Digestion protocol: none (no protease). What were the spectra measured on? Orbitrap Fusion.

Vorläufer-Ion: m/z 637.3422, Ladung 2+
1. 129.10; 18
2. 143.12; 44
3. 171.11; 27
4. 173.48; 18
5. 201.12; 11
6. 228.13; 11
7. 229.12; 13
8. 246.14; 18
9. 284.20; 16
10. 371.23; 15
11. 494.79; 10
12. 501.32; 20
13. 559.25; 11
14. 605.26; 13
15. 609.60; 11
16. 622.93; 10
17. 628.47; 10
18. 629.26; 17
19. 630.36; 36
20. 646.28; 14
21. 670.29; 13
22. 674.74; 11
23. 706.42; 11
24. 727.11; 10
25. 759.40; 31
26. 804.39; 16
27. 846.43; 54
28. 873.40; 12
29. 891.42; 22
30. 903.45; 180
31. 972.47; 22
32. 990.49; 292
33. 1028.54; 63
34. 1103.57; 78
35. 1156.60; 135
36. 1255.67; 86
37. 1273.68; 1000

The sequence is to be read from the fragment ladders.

Precursor record: m/z 637.3422 | charge 2+ | neutral mass 1272.670 Da.

y-ion series, C-terminus onward, starting at 19.018 (water plus a proton):
y2 246.14: +227.12 = tentatively A + R, or L/I + N, or Q + V, order unknown
y4 501.32: +255.18 = tentatively R + V, order unknown
y5 630.36: +129.04 = E
y6 759.40: +129.04 = E
y7 846.43: +87.03 = S
y8 903.45: +57.02 = G
y9 990.49: +87.04 = S
y10 1103.57: +113.08 = L/I
From: last y ion; to: whole peptide (MH+); difference: 170.11 = tentatively A + V, or G + L/I, order unknown

b series from the N-terminal end, starting value H+ (1.007):
b2 171.11: +170.10 = tentatively A + V, or G + L/I, order unknown
b3 284.20: +113.09 = L/I
b4 371.23: +87.03 = S
b? 1028.54: +657.31 = an unassigned stretch
b? 1156.60: +128.06 = Q
Remaining mass between the last b ion and MH+ - H2O: 99.07 = V

Sequence with mass gaps: <170.10>LSGSEE<255.18>QV. Read L as L or I.

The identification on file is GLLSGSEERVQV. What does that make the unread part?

The gap of 170.10 is GL, calculated 170.106.
The gap of 255.18 is RV, calculated 255.170.
The peptide's calculated mass is 1272.667 Da.

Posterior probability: 0.99
Peak labels:
246.14 → y2
501.32 → y4
630.36 → y5
759.40 → y6
846.43 → y7
903.45 → y8
990.49 → y9
1103.57 → y10
171.11 → b2
284.20 → b3
371.23 → b4
1028.54 → b10
1156.60 → b11
228.13 → y2-H2O
229.12 → y2-NH3
972.47 → y9-H2O
143.12 → a2
1273.68 → p
201.12 → internal LS